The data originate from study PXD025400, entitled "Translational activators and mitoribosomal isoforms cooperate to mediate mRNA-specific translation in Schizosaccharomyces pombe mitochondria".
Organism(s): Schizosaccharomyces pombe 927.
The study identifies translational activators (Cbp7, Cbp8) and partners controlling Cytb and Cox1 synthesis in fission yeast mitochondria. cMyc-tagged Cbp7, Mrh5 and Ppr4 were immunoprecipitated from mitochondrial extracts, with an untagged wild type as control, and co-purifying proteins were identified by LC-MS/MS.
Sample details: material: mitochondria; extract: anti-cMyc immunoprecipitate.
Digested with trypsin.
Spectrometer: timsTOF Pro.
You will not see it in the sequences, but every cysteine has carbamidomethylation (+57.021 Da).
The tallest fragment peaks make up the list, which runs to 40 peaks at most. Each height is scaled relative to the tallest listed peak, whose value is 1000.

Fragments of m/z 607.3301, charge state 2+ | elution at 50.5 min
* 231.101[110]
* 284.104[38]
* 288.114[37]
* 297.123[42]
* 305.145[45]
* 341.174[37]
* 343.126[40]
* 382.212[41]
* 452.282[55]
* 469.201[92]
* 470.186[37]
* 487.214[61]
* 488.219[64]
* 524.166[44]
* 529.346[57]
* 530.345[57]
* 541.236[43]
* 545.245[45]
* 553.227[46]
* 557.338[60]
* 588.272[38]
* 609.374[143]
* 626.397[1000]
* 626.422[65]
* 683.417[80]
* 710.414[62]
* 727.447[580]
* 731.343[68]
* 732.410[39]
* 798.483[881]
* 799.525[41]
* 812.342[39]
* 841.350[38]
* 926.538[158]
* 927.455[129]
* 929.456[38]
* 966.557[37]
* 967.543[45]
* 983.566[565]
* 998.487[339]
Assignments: b(2) (231.101), b(5)-H2O (469.201), b(5)-NH3 (470.186), b(5) (487.214), y(4) (529.346), y(5)-NH3 (609.374), y(5) (626.397), y(6)-NH3 (710.414), y(6) (727.447), y(7) (798.483), y(8) (926.538), y(9) (983.566)
Top candidate: TEGQATPLQLR
Assignment confidence: 99%
Mass error: -0.5 ppm; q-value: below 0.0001; Source protein: Calcium-transporting ATPase 2 (pmc1, Q9HDW7); Protein positions: 431-441; Species: Schizosaccharomyces pombe; Residues whose order the peaks leave open: T1-E2, L8-R11